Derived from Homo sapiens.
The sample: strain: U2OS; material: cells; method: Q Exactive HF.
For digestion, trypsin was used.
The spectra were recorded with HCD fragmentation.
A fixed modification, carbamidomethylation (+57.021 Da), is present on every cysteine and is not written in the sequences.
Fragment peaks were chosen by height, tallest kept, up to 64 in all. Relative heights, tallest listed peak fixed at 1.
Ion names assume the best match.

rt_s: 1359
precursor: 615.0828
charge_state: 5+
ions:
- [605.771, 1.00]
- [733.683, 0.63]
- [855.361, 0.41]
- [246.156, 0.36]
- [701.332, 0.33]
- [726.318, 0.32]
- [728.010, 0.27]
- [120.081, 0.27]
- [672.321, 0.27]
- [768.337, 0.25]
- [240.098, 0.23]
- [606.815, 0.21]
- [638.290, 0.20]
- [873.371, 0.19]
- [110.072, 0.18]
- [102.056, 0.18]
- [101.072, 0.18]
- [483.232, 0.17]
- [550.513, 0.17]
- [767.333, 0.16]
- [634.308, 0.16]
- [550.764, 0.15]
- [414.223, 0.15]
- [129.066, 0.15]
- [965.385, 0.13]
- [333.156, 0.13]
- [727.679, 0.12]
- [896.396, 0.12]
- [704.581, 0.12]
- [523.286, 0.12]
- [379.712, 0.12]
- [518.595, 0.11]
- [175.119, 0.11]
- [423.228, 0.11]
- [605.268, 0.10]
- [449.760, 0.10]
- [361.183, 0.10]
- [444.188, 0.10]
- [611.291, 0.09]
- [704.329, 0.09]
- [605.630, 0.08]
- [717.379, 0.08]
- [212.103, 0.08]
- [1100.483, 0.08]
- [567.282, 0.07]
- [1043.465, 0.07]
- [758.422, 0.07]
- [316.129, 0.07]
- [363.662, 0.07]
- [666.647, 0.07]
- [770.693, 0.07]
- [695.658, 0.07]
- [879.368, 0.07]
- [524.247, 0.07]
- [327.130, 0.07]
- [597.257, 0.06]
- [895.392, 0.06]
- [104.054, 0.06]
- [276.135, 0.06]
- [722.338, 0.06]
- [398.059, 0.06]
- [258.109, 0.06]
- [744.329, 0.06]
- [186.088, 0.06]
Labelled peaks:
- 175.119: y1
- 449.760: y6²⁺
- 567.282: y13³⁺
- 634.308: y15³⁺
- 672.321: y16³⁺
- 701.332: y17³⁺
- 733.683: y18³⁺
- 258.109: b2
- 744.329: b6
- 873.371: b7
- 240.098: b2-H2O
- 327.130: b3-H2O
- 483.232: b4-H2O
- 611.291: b5-H2O
- 726.318: b6-H2O
- 363.662: b6-H2O²⁺
- 855.361: b7-H2O
- 102.056: a1
- 444.188: NSNQ internal
- 101.072: Q immonium
Likeliest peptide: EQSRQDEPSNSNQEINSDDRRPQWR (prob. 90%)
Elemental formula: C122H191N45O49 | Calculated mass: 3070.3837 Da | Mass error: -2.0 ppm | Intensity explained: 38% | Organism: Homo sapiens | Stretches of unproven order: E1-Q2, S3-D6, S11-N12, Q13-D19, R20-W24
Another precursor seems to contribute: QGFQENYDAR (2+, m/z 614.28): b2 186.088, y2 246.156, b3 333.156, y3 361.183, y4 524.247, y5 638.290, y6 767.333, y7 895.392